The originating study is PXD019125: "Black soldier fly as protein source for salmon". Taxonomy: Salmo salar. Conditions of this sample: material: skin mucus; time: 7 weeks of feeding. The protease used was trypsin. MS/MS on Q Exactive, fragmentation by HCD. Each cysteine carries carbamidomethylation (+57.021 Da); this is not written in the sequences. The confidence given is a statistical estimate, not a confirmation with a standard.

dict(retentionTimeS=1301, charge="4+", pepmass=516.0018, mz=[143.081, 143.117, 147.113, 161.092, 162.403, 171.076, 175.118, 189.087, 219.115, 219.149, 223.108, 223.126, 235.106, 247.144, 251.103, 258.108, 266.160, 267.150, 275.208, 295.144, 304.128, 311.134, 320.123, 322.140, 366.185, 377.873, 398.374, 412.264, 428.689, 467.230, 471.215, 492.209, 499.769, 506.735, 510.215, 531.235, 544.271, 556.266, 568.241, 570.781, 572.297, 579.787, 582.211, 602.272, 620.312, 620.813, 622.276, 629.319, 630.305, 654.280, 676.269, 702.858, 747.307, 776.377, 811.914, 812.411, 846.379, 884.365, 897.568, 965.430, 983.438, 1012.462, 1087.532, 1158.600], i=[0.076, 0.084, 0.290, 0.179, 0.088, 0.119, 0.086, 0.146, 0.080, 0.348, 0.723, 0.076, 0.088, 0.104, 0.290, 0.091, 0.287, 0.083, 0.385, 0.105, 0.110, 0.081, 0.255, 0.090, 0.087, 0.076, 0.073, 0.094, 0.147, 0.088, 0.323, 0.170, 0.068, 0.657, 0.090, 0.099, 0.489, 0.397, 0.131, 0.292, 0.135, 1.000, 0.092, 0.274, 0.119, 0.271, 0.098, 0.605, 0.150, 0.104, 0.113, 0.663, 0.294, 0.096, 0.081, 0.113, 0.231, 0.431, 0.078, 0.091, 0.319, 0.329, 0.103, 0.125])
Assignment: TSSYAFFVATCREEHKK [high, 99%]
Mods: only the fixed ones; Calculated mass: 2059.9786 Da; Precursor mass error: -0.2 ppm; Measured neutral mass: 2059.978 Da; Order not fixed by the main ion series: T1-S2, S3-Y4, T10-E14
Explained peaks:
y1 147.113
a2 161.092
b2-H2O 171.076
b2 189.087
b3-H2O 258.108
y2 275.208
int(SYA-H2O) 304.128
int(SYA) 322.140
y3 412.264
b5-H2O 492.209
b5 510.215
y8 2+ 544.271
y9-H2O 2+ 570.781
y9 2+ 579.787
y10-H2O 2+ 620.312
y10-NH3 2+ 620.813
y10 2+ 629.319
y11 2+ 702.858
y12 2+ 776.377
y13 2+ 811.914
y13 2+ isotope 812.411
y8 1087.532